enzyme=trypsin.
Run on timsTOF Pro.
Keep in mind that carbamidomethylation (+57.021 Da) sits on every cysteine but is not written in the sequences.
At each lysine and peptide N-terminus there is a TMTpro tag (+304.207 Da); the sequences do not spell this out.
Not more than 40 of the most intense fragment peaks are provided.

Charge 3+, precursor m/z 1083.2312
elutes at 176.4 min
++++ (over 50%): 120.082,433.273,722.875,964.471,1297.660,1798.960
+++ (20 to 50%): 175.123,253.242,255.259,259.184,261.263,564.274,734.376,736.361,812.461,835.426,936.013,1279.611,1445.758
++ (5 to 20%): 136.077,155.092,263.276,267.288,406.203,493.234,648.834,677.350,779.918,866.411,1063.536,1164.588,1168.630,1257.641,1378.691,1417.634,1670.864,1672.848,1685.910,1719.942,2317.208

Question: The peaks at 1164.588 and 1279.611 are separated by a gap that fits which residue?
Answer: The residue matching the gap of 115.023 is aspartate (D), residue mass 115.027.

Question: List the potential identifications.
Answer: QPPGQQLDEFLQLAVDTVETGLASGSSR
Assignment confidence: 0.99
Also possible: none

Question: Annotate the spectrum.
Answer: 120.082 F immonium; 406.203 y4; 433.273 b1; 493.234 y5; 564.274 y6; 677.350 y7; 734.376 y8; 812.461 b5; 835.426 y9; 964.471 y10; 1063.536 y11; 1164.588 y12; 1168.630 b8; 1279.611 y13; 1297.660 b9; 1378.691 y14; 1672.848 y17-H2O; 1798.960 b13

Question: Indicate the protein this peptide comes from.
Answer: MMS19 nucleotide excision repair protein (Mms19, A0A8C2MUL4), residues 769 to 796; it is shared, with other genes numbering 1.

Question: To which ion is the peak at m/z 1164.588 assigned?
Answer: m/z 1164.588 represents y12, namely the last 12 residues (TVETGLASGSSR), charge 1+.

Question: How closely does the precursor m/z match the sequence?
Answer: Calculation gives m/z 1083.2304, hence an error of +0.8 ppm.